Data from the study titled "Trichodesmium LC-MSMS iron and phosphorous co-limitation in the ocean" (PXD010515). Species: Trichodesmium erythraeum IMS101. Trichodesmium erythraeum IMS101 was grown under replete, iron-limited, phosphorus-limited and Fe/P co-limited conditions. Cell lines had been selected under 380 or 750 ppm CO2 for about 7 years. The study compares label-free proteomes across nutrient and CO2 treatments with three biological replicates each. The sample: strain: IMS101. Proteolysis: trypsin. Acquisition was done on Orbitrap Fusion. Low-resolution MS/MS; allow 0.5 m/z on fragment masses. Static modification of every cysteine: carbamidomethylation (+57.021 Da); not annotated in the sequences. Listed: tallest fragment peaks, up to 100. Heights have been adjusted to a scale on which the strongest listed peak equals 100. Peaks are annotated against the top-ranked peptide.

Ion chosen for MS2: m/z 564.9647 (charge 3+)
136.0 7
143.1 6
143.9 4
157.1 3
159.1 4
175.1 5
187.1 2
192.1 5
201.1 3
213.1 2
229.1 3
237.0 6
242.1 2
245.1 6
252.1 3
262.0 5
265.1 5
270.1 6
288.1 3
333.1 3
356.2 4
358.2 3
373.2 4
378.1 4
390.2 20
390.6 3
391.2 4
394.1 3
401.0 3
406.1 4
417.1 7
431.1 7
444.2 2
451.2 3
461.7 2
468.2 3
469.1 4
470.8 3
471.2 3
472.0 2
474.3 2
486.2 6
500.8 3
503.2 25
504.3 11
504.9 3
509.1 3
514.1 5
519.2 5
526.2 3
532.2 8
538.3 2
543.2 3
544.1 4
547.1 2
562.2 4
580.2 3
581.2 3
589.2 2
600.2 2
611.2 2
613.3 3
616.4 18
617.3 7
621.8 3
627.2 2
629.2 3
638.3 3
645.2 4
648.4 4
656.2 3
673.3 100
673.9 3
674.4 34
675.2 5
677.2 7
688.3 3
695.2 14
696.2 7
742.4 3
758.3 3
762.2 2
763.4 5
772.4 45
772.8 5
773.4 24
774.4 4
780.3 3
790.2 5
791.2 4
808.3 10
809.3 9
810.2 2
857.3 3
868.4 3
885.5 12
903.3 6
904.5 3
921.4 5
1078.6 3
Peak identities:
175.1  y1 +R
262.0  y2 +S
390.2  y3 +Q
503.2  y4 +L
616.4  y5 +L
673.3  y6 +G
772.4  y7 +V
885.5  y8 +L
265.1  b2 +YT
451.2  b4 +GE
580.2  b5 +E
695.2  b6 +D
808.3  b7 +I
921.4  b8 +L
562.2  b5-H2O
237.0  a2
504.3  y4 isotope
617.3  y5 isotope
696.2  b6 isotope
Peptide call: YTGEEDILVGLLQSR
Reliability: 0.99
Error: -0.4 ppm | Protein: Amino acid adenylation domain (Tery_2968, Q110E8) | Taxon: Trichodesmium erythraeum | Measured neutral mass: 1691.872 Da | Residues the ladder does not order: Y1-T2, G3-E4